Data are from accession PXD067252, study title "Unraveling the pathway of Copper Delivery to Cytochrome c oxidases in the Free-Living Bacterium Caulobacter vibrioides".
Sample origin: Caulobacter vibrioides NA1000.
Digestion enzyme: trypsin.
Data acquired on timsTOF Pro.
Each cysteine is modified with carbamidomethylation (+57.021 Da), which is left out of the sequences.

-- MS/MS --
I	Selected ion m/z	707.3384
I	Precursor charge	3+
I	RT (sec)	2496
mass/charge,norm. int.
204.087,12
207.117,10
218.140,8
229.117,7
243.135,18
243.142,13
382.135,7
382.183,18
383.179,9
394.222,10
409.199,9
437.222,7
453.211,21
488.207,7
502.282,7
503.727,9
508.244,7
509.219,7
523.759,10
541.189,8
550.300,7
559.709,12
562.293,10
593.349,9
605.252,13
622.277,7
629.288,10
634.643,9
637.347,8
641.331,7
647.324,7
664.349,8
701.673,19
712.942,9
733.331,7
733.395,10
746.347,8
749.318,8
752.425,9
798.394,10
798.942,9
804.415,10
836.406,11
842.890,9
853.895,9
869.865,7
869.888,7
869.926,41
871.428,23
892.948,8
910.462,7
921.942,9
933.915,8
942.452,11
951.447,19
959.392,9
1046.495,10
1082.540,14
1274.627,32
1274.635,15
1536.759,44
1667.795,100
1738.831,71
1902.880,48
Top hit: AFYAMYVDLAELKDEGER, probability 0.90
Modifications: none
Formula: C95H142N22O31S
Precursor mass error: +0.1 ppm
Backbone bonds with an ion: 7 of 17
Organism: Caulobacter vibrioides
Observed mass: 2118.993 Da
Order not shown by the fragments: A1-F2, Y6-V7, D8-L9, A10-K13, D14-R18
Peak annotations:
mz,ion
605.25,y5
1046.50,y9
523.76,y9(2+)
1274.63,y11
1536.76,y13
1667.80,y14
1738.83,y15
869.93,y15(2+)
951.45,y16(2+)
382.18,b3
453.21,b4
942.45,y16-H2O(2+)
871.43,b15-H2O(2+)
701.67,parent-NH3(3+)
229.12,internal-DL
243.14,internal-EL